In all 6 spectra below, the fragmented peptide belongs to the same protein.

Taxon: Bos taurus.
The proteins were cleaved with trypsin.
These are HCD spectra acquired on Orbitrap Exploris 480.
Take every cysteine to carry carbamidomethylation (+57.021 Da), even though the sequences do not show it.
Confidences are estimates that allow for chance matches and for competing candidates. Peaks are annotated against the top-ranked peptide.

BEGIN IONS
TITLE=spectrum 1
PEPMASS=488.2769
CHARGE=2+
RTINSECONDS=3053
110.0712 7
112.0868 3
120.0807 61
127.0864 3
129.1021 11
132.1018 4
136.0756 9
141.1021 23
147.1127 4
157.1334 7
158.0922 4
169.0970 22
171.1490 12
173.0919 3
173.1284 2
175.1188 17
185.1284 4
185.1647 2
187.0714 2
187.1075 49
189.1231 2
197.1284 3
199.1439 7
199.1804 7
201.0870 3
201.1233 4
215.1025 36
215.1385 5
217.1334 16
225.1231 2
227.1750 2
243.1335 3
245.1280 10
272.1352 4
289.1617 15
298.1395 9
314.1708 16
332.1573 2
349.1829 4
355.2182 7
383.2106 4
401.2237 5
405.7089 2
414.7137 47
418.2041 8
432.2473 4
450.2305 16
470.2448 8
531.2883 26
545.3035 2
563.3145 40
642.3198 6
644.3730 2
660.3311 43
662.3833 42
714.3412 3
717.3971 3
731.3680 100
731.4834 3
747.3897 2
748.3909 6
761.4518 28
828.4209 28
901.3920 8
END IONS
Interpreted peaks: 175.1188 (y1 +R); 349.1829 (y3 +SS); 450.2305 (y4 +T); 563.3145 (y5 +L); 662.3833 (y6 +V); 761.4518 (y7 +V); 215.1025 (b2 +DV); 314.1708 (b3 +V); 158.0922 (y1-NH3); 332.1573 (y3-NH3); 545.3035 (y5-H2O); 644.3730 (y6-H2O); 187.1075 (a2); 112.0868 (imm R-NH3)
Match: DVVVLTSSR - high
Probably co-isolated: FPAELENR (2+, m/z 488.25): 245.1280 (b2); 289.1617 (y2); 418.2041 (y3); 531.2883 (y4); 660.3311 (y5); 731.3680 (y6); 828.4209 (y7)

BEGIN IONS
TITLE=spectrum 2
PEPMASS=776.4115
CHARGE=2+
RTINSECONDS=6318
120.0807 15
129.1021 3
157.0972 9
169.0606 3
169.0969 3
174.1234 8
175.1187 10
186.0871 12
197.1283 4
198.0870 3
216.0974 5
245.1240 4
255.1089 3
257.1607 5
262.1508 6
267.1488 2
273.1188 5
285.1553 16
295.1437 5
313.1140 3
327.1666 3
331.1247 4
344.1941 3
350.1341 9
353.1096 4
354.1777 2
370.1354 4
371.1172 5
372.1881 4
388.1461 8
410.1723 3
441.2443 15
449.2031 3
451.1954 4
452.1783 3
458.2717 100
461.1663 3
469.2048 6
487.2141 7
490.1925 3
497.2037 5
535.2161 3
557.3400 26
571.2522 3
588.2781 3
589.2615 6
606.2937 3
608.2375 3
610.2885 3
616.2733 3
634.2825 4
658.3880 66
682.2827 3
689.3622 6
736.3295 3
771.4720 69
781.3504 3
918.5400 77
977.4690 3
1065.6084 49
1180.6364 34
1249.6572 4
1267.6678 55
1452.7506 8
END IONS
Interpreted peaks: 175.1187 (y1 +R); 262.1508 (y2 +S); 458.2717 (y4 +PV); 557.3400 (y5 +V); 658.3880 (y6 +T); 771.4720 (y7 +L); 918.5400 (y8 +F); 1065.6084 (y9 +F); 1180.6364 (y10 +D); 1267.6678 (y11 +S); 1452.7506 (y13 +GQ); 157.0972 (b2 +VG); 285.1553 (b3 +Q); 372.1881 (b4 +S); 487.2141 (b5 +D); 634.2825 (b6 +F); 781.3504 (b7 +F); 245.1240 (y2-NH3); 344.1941 (y3-NH3); 441.2443 (y4-NH3); 1249.6572 (y11-H2O); 689.3622 (y12-H2O++); 354.1777 (b4-H2O); 469.2048 (b5-H2O); 616.2733 (b6-H2O); 977.4690 (b9-H2O); 129.1021 (a2); 257.1607 (a3); 186.0871 (int. GQ); 197.1283 (int. VP); 198.0870 (int. QS-H2O); 216.0974 (int. QS); 255.1089 (int. GQS-H2O); 267.1488 (int. FF-CO); 273.1188 (int. GQS); 295.1437 (int. FF); 313.1140 (int. QSD-H2O); 331.1247 (int. QSD); 350.1341 (int. SDF); 388.1461 (int. GQSD); 410.1723 (int. DFF); 497.2037 (int. SDFF); 120.0807 (imm F)
Match: VGQSDFFLTVPVSR - high

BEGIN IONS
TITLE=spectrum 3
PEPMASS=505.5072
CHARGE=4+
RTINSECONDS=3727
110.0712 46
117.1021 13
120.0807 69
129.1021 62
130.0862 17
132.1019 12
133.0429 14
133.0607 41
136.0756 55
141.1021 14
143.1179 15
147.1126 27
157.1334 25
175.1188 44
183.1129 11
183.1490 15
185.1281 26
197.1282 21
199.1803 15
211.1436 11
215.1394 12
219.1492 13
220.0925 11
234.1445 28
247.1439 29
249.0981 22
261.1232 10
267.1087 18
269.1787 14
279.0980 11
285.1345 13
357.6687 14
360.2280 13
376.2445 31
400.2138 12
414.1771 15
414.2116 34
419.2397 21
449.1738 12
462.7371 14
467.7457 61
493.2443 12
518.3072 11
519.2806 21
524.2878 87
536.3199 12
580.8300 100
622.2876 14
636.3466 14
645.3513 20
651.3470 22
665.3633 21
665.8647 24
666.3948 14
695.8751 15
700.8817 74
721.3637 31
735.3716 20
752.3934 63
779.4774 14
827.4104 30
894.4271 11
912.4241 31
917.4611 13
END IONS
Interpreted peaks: 175.1188 (y1 +R); 721.3637 (y6); 467.7457 (y8++ +GR); 524.2878 (y9++ +L); 580.8300 (y10++ +L); 645.3513 (y11++ +E); 695.8751 (y12++ +T); 267.1087 (b2 +EH); 414.1771 (b3 +F); 917.4611 (y8-NH3); 636.3466 (y11-H2O++); 249.0981 (b2-H2O); 110.0712 (imm H); 120.0807 (imm F); 136.0756 (imm Y)
Match: EHFSQTELLGRPYGTQR - high

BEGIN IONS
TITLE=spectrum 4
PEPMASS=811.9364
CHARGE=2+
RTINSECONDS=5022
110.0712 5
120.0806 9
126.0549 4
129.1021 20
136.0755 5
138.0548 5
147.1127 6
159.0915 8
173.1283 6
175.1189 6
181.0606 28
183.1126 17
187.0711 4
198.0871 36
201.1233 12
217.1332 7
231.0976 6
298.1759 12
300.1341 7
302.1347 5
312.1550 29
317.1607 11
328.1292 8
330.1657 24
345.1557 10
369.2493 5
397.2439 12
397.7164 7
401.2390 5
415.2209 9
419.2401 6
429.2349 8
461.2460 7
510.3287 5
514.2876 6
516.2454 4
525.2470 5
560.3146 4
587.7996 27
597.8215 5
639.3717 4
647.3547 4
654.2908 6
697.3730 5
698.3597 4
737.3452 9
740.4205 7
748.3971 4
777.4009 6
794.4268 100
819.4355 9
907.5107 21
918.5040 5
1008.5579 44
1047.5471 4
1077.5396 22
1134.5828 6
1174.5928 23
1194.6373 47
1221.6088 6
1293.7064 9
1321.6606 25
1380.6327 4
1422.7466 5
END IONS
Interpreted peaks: 175.1189 (y1 +R); 461.2460 (y4 +TGQ); 560.3146 (y5 +V); 697.3730 (y6 +H); 794.4268 (y7 +P); 397.7164 (y7++); 907.5107 (y8 +L); 1008.5579 (y9 +T); 1194.6373 (y10 +W); 597.8215 (y10++); 1293.7064 (y11 +V); 647.3547 (y11++); 1422.7466 (y12 +E); 201.1233 (b2 +VT); 330.1657 (b3 +E); 429.2349 (b4 +V); 777.4009 (y7-NH3); 183.1126 (b2-H2O); 312.1550 (b3-H2O); 173.1283 (a2); 401.2390 (a4); 231.0976 (int. TE); 516.2454 (int. TEVW); 110.0712 (imm H); 159.0915 (imm W)
Match: VTEVWTLPHVTGQR - high

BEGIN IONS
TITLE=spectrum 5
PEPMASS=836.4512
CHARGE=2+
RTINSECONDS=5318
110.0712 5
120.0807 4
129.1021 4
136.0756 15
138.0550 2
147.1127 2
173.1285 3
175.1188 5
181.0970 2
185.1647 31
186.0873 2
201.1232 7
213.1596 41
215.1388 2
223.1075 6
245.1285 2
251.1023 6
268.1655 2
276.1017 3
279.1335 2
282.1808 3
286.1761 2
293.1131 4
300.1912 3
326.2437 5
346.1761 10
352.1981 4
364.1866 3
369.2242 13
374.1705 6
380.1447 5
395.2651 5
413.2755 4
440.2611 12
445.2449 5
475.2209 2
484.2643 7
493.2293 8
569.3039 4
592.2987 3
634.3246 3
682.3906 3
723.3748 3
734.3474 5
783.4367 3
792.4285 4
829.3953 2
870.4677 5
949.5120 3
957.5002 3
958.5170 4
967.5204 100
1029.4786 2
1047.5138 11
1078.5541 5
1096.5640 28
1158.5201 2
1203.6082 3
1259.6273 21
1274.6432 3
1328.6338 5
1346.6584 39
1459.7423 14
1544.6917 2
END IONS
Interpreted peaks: 175.1188 (y1 +R); 369.2242 (y3 +PP); 440.2611 (y4 +A); 569.3039 (y5 +E); 682.3906 (y6 +L); 783.4367 (y7 +T); 870.4677 (y8 +S); 967.5204 (y9 +P); 484.2643 (y9++); 1096.5640 (y10 +E); 1259.6273 (y11 +Y); 1346.6584 (y12 +S); 1459.7423 (y13 +I); 213.1596 (b2 +LV); 326.2437 (b3 +I); 413.2755 (b4 +S); 352.1981 (y3-NH3); 949.5120 (y9-H2O); 1078.5541 (y10-H2O); 395.2651 (b4-H2O); 185.1647 (a2); 173.1285 (int. IS-CO); 201.1232 (int. IS); 215.1388 (int. TL); 223.1075 (int. SY-CO); 251.1023 (int. SY); 282.1808 (int. VIS-H2O); 293.1131 (int. YE); 300.1912 (int. VIS); 346.1761 (int. ISY-H2O); 364.1866 (int. ISY); 380.1447 (int. SYE); 493.2293 (int. ISYE); 136.0756 (imm Y)
Match: LVISYEPSTLEAPPR - high
Probably co-isolated: AITIAGVPQSVTECVK (2+, m/z 836.95): 147.1127 (y1); 286.1761 (b3); 1047.5138 (y9); 1203.6082 (y11); 1274.6432 (y12)

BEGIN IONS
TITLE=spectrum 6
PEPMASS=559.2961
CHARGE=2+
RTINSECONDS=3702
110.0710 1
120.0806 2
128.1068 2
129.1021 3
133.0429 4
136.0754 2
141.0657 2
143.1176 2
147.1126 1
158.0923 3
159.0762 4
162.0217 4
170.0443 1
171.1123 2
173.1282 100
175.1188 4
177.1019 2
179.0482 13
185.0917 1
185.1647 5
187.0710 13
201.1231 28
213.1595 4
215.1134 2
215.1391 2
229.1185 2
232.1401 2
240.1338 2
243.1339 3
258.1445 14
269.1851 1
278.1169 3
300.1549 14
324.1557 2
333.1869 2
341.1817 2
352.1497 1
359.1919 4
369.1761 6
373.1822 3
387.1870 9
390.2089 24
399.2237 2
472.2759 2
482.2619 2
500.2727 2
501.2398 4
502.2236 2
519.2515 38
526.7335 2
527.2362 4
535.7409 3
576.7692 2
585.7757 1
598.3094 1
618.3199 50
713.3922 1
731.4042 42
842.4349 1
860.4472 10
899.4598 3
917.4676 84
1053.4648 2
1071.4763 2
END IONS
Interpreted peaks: 175.1188 (y1 +R); 232.1401 (y2 +G); 333.1869 (y3 +T); 390.2089 (y4 +G); 519.2515 (y5 +E); 618.3199 (y6 +V); 731.4042 (y7 +L); 860.4472 (y8 +E); 917.4676 (y9 +G); 201.1231 (b2 +SL); 258.1445 (b3 +G); 387.1870 (b4 +E); 500.2727 (b5 +L); 158.0923 (y1-NH3); 215.1134 (y2-NH3); 373.1822 (y4-NH3); 501.2398 (y5-H2O); 502.2236 (y5-NH3); 713.3922 (y7-H2O); 842.4349 (y8-H2O); 899.4598 (y9-H2O); 240.1338 (b3-H2O); 369.1761 (b4-H2O); 482.2619 (b5-H2O); 173.1282 (a2); 359.1919 (a4); 472.2759 (a5); 141.0657 (int. GT-H2O); 143.1176 (int. LG-CO); 159.0762 (int. GT); 171.1123 (int. LG); 185.1647 (int. LV-CO); 187.0710 (int. GE); 213.1595 (int. LV); 215.1391 (int. EL-CO); 229.1185 (int. VE); 243.1339 (int. EL); 300.1549 (int. LGE); 399.2237 (int. GELV)
Match: SLGELVEGTGR - high

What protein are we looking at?
Retinol-binding protein 3 (RBP3, P12661).

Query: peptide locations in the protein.
LVISYEPSTLEAPPR (87-101), DVVVLTSSR (226-234), VGQSDFFLTVPVSR (271-284), EHFSQTELLGRPYGTQR (517-533), SLGELVEGTGR (633-643), VTEVWTLPHVTGQR (818-831).

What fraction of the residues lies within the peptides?
The coverage comes to 80 of 1286 residues, or 6%.